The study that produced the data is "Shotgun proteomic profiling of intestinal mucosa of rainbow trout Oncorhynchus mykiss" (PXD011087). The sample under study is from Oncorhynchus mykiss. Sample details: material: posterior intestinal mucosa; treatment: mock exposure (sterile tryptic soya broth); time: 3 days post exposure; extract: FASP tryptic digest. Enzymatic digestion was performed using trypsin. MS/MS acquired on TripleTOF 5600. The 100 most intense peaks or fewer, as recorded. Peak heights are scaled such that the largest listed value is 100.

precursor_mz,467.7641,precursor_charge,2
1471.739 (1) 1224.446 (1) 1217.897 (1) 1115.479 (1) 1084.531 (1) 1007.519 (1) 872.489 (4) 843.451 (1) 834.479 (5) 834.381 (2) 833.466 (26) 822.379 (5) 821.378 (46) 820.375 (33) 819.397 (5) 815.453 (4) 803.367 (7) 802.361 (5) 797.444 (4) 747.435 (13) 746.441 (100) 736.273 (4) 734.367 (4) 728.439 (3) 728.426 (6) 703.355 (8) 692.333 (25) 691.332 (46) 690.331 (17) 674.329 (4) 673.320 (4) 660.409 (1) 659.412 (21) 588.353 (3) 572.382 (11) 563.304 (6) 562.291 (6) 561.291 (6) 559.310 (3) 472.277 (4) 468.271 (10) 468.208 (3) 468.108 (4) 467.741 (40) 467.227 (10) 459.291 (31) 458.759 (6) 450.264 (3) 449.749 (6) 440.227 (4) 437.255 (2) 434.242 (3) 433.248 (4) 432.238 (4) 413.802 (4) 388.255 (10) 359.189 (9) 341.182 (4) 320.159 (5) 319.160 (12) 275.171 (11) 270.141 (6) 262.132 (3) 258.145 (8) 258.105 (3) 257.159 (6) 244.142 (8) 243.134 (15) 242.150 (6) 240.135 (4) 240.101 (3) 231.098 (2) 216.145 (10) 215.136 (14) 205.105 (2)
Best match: TSSSLAIQK (0.99)
Mods: none; Mass error: +0.6 ppm; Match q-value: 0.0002; Observed mass: 933.514 Da; Order taken from the database: Q8-K9
Ion assignments:
m/z 257.159: y2-H2O
m/z 258.105: b3-H2O
m/z 258.145: y2-NH3
m/z 275.171: y2
m/z 359.189: internal-SSLA
m/z 388.255: y3
m/z 458.759: precursor-H2O++
m/z 459.291: y4
m/z 572.382: y5
m/z 659.412: y6
m/z 728.426: y7-H2O
m/z 746.441: y7
m/z 815.453: y8-H2O
m/z 833.466: y8